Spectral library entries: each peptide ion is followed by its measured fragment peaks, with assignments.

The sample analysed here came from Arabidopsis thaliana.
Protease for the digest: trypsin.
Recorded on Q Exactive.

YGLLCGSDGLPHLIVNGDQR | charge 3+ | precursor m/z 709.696
303.180:28.6% (y(2))
334.185:19.7%
437.257:4.0%
491.728:8.1%
505.782:5.7%
511.327:3.5%
526.291:4.1% (y(9)²⁺)
533.271:11.5%
544.781:10.8%
550.261:6.6% (b(5))
574.814:27.5% (y(10)²⁺)
584.323:5.3%
589.279:12.5% (y(5))
604.308:14.9%
630.307:5.4%
641.342:15.6%
646.284:3.8%
659.872:7.2% (y(12)²⁺)
662.325:5.0%
674.373:4.6%
688.336:28.9% (y(6))
692.382:8.4%
701.387:40.2%
714.334:8.7%
717.391:13.7% (y(13)²⁺)
734.339:5.5%
745.384:4.3%
749.373:9.6%
763.389:13.8%
770.876:3.9%
778.404:19.2%
789.407:19.4% (y(15)²⁺)
801.417:29.2% (y(7))
817.478:20.3%
840.912:36.6% (y(16)²⁺)
845.927:9.1%
862.445:14.4%
876.469:9.3%
880.411:4.7%
888.520:44.7%
897.458:20.0% (y(17)²⁺)
907.444:16.9%
913.920:11.6%
914.517:29.7% (y(8))
917.509:17.3%
933.484:20.2%
982.475:6.5%
990.511:9.2%
1001.605:7.9%
1010.560:25.9%
1020.514:14.1%
1030.587:13.3%
1051.563:8.9% (y(9))
1085.574:12.2%
1088.552:22.5%
1095.526:12.2%
1102.617:18.7%
1125.583:11.0%
1148.619:100.0% (y(10))
Assignment confidence: 99%

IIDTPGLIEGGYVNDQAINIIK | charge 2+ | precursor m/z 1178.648
342.207:6.1% (b(3))
381.263:8.0%
443.255:5.4% (b(4))
450.275:2.3%
487.334:7.9% (y(4))
494.335:2.1%
510.302:6.5%
552.319:1.7%
567.324:2.0%
579.318:8.0% (b(6)-H2O)
597.331:3.8% (b(6))
600.428:3.9%
671.445:3.4% (y(6))
674.382:1.8% (y(12)²⁺)
686.360:1.5%
692.407:4.5% (b(7)-H2O)
710.411:5.5% (b(7))
759.398:2.0%
769.382:2.1%
787.419:2.2%
791.379:1.7%
799.510:7.8% (y(7))
823.499:5.5% (b(8))
848.403:8.1%
886.459:2.2%
906.464:2.5%
914.527:6.5% (y(8))
957.523:39.4% (y(18)²⁺)
1028.580:16.0% (y(9))
1032.488:2.3%
1127.642:15.9% (y(10))
1290.713:10.9% (y(11))
1315.635:3.2%
1347.745:17.0% (y(12))
1387.737:6.2% (y(13)-NH3)
1404.761:70.2% (y(13))
1428.723:4.1%
1456.771:5.5%
1515.780:14.1% (y(14)-H2O)
1533.801:100.0% (y(14))
1561.838:5.2%
1646.889:79.2% (y(15))
1810.918:13.5%
1816.991:15.5% (y(17))
1914.040:97.9% (y(18))
Assignment confidence: 99%

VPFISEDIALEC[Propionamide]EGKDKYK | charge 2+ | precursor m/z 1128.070
358.223:6.2%
429.306:5.0%
438.275:3.6% (y(3))
445.220:2.5%
457.288:5.7% (b(4))
511.329:2.1%
516.222:1.5%
553.300:3.5% (y(4))
556.271:1.8%
574.296:2.7%
673.353:1.7% (b(6))
681.394:1.8% (y(5))
689.321:7.0% (int. PFISED)
709.321:1.0%
732.331:1.8%
738.419:7.4% (y(6))
750.311:1.0%
770.376:1.7% (b(7)-H2O)
788.389:14.3% (b(7))
802.397:4.3%
849.381:1.1%
856.437:1.6%
867.454:4.1% (y(7))
873.456:6.0%
899.930:3.0% (y(15)²⁺)
900.445:6.1% (b(16)-H2O²⁺)
917.412:1.6%
924.449:1.2%
948.455:1.3%
956.477:8.7% (y(16)²⁺)
972.510:4.6% (b(9))
973.492:7.6% (b(17)²⁺)
986.512:1.9%
1004.977:4.6%
1024.465:1.3% (y(8)-NH3)
1030.009:7.8% (y(17)²⁺)
1041.506:14.6% (y(8))
1045.509:2.5%
1055.012:8.1% (b(18)²⁺)
1064.526:3.5%
1070.039:3.1% (y(18)-NH3²⁺)
1078.536:38.7% (y(18)²⁺)
1085.577:3.2% (b(10))
1110.589:3.4%
1119.061:20.8% (precursor-H2O²⁺)
1137.527:3.0%
1152.546:3.0% (y(9)-H2O)
1170.551:19.0% (y(9))
1208.554:2.0%
1214.618:2.4% (b(11))
1283.631:24.7% (y(10))
1354.672:44.1% (y(11))
1467.758:22.2% (y(12))
1489.691:4.7%
1582.790:29.8% (y(13))
1711.833:20.4% (y(14))
1780.839:8.4% (y(15)-H2O)
1798.858:100.0% (y(15))
1818.867:7.2%
1911.924:26.4% (y(16))
2059.011:34.8% (y(17))
Assignment confidence: 90%